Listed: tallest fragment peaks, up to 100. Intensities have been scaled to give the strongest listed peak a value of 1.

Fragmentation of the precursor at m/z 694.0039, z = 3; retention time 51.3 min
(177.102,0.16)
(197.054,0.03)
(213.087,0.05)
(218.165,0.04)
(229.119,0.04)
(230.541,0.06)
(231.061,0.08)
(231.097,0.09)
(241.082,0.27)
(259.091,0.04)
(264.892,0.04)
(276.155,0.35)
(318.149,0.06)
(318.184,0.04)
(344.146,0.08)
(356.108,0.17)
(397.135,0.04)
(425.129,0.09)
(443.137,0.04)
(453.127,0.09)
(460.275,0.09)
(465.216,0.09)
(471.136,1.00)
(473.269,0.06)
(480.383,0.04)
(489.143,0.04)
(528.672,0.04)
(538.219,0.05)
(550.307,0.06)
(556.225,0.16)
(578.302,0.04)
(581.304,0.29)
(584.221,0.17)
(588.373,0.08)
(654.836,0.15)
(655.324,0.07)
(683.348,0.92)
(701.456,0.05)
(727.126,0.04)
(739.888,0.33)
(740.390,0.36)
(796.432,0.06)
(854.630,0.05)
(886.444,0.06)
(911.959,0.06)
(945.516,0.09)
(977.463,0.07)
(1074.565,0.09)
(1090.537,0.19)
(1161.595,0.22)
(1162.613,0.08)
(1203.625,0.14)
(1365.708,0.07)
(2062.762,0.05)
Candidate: EEDDLLGFSEEDLKAIKE
Conf.: 0.99
Calculated monoisotopic mass: 2078.9896 Da
Precursor mass error: +0.1 ppm
Fragment assignments: {"b4-H2O": 471.14, "y12++": 683.35, "y13++ 13C": 740.39, "y2": 276.16, "y13++": 739.89, "y10++": 581.30, "b2-H2O": 241.08, "y10": 1161.60, "b3-H2O": 356.11, "b5-H2O": 584.22, "y11++": 654.84, "y4": 460.28, "y8": 945.52, "a2": 231.10, "y9": 1074.57, "internal DDL": 344.15, "internal DD": 231.06, "y5": 588.37, "y8++": 473.27, "y14++": 796.43, "y6": 701.46, "internal DL": 229.12, "b4": 489.14, "b2": 259.09}

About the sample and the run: Venom (10 µg) reduced, alkylated, digested with trypsin/Glu-C/chymotrypsin at high and low ratios (MELD), pooled; nanoLC (HSS T3 C18) on Q Exactive Plus, positive mode, Top12 DDA. Conditions of this sample: organism: Tityus metuendus; material: crude soluble venom; extract: multi-enzymatic limited digestion (trypsin, Glu-C, chymotrypsin); method: nanoLC-MS/MS, Q Exactive Plus, positive mode, DDA Top12. Fragmentation was done with HCD.